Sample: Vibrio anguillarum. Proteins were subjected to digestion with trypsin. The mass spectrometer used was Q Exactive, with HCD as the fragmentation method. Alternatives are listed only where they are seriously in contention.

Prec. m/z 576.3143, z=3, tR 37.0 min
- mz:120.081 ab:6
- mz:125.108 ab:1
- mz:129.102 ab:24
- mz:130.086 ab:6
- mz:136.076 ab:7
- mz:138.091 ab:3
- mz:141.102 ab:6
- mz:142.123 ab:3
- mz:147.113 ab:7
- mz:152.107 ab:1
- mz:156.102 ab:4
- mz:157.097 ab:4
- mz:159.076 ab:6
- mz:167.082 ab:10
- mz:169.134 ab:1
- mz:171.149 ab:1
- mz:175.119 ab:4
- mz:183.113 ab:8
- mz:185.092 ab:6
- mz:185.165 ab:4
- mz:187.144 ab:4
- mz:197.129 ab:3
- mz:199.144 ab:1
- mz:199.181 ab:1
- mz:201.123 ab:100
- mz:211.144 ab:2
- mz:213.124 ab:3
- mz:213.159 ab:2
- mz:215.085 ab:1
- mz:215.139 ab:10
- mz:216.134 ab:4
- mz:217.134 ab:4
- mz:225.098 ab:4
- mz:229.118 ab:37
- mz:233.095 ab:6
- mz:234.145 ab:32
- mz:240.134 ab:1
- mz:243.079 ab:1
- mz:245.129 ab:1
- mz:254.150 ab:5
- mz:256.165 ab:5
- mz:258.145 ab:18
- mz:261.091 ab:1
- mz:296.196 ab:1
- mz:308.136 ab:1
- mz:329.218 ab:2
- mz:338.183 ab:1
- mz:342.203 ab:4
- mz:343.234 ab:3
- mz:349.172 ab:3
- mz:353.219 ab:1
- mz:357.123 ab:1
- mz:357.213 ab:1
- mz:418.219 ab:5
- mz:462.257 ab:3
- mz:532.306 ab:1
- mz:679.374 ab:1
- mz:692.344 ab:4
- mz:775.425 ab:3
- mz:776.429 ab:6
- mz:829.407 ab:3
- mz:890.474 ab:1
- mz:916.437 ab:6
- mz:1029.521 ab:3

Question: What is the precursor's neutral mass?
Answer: 1725.921 Da, where the mass equals 3 times (m/z − 1.00728).

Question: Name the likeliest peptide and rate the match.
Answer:
* DLLTGVVLSHTELDSK	very strong

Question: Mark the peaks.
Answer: y1-18 (129.102), y1-17 (130.086), y1 (147.113), GV internal (157.097), TG internal (159.076), VV-28 internal (171.149), VL-28 internal (185.165), LT-28 internal (187.144), LT-18 internal (197.129), VV internal (199.144), a2 (201.123), VL internal (213.159), LT internal (215.139), y2-18 (216.134), SH internal (225.098), b2 (229.118), y2 (234.145), TGV-18 internal (240.134), GVV internal (256.165), TGV internal (258.145), LSH internal (338.183), b3 (342.203), y3 (349.172), TGVV internal (357.213), y4 (462.257), y6 (692.344), y7 (829.407), y8 (916.437), y9 (1029.521)

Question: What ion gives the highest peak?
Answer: The signal at m/z 201.123 corresponds to a2, namely the first 2 residues (DL), charge 1+, minus CO.

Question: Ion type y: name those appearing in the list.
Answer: y1, y2, y3, y4, y6, y7, y8 and y9.

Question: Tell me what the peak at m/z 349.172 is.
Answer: m/z 349.172 corresponds to y3, i.e. the last 3 residues (DSK), charge 1+.

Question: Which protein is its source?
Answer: Transcription antitermination protein NusB (nusB, A0A191W5T1), residues 68 to 83.